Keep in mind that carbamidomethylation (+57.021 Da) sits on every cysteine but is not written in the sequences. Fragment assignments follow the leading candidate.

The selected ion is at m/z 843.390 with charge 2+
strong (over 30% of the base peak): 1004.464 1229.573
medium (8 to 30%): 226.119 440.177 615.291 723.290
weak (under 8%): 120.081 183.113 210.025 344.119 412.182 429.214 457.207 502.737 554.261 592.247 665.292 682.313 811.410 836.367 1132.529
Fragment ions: int(PQ) 226.12, int(GGDN) 344.12, b5-NH3 440.18, b5 457.21, y8 2+ 502.74, b6 554.26, y4 592.25, y10 2+ 615.29, b7-NH3 665.29, b7 682.31, y5 723.29, y6 836.37, y8 1004.46, y9 1132.53, y10 1229.57
Rank 1: IGGDNPQPAIMQECR
Certainty: probable, 90%
Alternatives: none found
Mods: only the fixed ones; Elemental formula: C68H112N22O24S2; Share of listed intensity explained: 93%; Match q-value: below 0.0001; Neutral mass: 1684.765 Da

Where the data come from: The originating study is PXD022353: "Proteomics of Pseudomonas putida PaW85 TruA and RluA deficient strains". The sample material stems from Pseudomonas putida KT2440. Proteins were subjected to digestion with trypsin. The experiment used LTQ Orbitrap XL as its mass spectrometer.